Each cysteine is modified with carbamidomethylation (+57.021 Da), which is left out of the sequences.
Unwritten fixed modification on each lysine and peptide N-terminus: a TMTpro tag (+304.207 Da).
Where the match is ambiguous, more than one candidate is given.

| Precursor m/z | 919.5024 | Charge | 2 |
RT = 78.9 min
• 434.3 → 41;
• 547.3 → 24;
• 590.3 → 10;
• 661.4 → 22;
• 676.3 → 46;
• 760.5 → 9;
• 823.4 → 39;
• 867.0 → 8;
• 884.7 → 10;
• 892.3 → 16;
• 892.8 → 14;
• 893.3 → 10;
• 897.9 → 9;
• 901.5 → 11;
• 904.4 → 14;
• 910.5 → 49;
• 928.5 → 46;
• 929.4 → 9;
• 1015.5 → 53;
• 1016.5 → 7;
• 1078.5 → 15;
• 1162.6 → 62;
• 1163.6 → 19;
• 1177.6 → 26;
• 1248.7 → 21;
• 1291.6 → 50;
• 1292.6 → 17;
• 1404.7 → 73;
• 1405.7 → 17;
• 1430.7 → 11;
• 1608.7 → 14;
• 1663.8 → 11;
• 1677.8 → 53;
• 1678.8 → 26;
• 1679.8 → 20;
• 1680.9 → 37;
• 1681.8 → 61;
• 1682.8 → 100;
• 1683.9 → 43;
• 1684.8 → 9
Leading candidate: ELEFSPAVASLSQR
Chance of being right: 99%
Mods: only the fixed ones
Calculated mass: 1836.9906 Da
Share of listed intensity explained: 57%
Bonds covered: 9 of 13
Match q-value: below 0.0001
Protein: Uncharacterized protein (KY5_4213, A0A291QBZ8)
Organism: Streptomyces formicae
Residues whose order the peaks leave open: P6-A7, S10-Q13
Assigned peaks:
ion	m/z
b1+	434.3
b2+	547.3
y5+	590.3
y6+	661.4
b3+	676.3
y7+	760.5
b4+	823.4
b5-H2O+	892.3
y9+	928.5
y9+ 13C	929.4
y10+	1015.5
y10+ 13C	1016.5
b7+	1078.5
y11+	1162.6
y11+ 13C	1163.6
b8+	1177.6
b9+	1248.7
y12+	1291.6
y12+ 13C	1292.6
y13+	1404.7
y13+ 13C	1405.7
b11-H2O+	1430.7
b13+	1663.8

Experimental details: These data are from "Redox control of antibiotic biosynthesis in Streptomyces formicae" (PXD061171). Material from Streptomyces formicae was analysed. Recorded for this sample: material: whole-cell biomass; medium: SFM agar; time: 5 days growth. The protease used was trypsin. Acquisition details: instrument Orbitrap Eclipse, fragmentation CID. The fragment scans are low resolution (about ±0.5 m/z).